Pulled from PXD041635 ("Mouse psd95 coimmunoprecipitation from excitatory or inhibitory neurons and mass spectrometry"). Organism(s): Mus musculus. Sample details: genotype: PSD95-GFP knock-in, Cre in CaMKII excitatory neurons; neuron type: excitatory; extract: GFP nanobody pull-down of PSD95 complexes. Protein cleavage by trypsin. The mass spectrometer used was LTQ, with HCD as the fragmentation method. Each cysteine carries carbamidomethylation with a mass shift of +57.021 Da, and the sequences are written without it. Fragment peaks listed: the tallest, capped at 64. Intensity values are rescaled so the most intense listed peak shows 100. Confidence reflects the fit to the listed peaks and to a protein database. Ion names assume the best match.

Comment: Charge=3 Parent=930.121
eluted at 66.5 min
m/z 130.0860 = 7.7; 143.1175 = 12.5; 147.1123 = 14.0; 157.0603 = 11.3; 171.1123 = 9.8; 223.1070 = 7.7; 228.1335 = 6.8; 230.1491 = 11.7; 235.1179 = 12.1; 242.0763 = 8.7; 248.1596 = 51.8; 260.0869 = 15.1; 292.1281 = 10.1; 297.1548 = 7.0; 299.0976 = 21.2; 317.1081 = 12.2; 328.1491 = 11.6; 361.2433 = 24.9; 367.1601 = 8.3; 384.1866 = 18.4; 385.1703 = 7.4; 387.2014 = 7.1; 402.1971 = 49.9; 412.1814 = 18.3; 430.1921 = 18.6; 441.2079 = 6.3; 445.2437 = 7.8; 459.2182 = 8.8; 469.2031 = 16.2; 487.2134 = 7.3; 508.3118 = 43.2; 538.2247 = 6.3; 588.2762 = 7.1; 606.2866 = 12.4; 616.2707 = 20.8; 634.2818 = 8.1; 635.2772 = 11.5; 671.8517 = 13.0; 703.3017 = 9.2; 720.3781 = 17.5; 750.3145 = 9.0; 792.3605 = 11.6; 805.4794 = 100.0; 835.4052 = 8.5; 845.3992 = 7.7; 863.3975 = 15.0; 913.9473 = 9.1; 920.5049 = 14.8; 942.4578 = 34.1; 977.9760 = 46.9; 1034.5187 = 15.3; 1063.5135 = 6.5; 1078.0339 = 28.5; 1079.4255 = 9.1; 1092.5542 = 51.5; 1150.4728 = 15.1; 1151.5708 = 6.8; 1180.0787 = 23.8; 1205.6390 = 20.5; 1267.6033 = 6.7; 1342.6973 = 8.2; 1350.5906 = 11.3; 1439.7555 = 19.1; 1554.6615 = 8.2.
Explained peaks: {"y1": 147.1123, "y2": 248.1596, "y3": 361.2433, "y4": 508.3118, "y7": 805.4794, "y8": 920.5049, "y10": 1092.5542, "y11": 1205.6390, "y12": 1342.6973, "y12++": 671.8517, "y13": 1439.7555, "y13++": 720.3781, "y17++": 913.9473, "y18++": 942.4578, "y19++": 977.9760, "y20++": 1034.5187, "y21++": 1078.0339, "y22++": 1151.5708, "y23++": 1180.0787, "b3": 260.0869, "b4": 317.1081, "b5": 430.1921, "b6": 487.2134, "b7": 634.2818, "b17++": 792.3605, "y1-NH3": 130.0860, "y2-H2O": 230.1491, "b3-H2O": 242.0763, "b4-H2O": 299.0976, "b5-H2O": 412.1814, "b6-H2O": 469.2031, "b7-H2O": 616.2707, "b8-H2O": 703.3017, "a5": 402.1971, "a6": 459.2182, "a7": 606.2866, "GL-CO internal": 143.1175, "GL internal": 171.1123, "GLG internal": 228.1335, "PH internal": 235.1179, "GFS internal": 292.1281, "PSIF internal": 445.2437, "PHIGDD internal": 635.2772}
Call: GN(deam)SGLGFSIAGGTDNPHIGDDPSIFITK (confidence 0.95)
Molecular formula: C122H186N32O43; Theoretical neutral mass: 2787.3352 Da; Matched intensity: 82%; Cleavages seen: 19 of 27; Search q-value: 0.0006; Precursor neutral mass: 2787.341 Da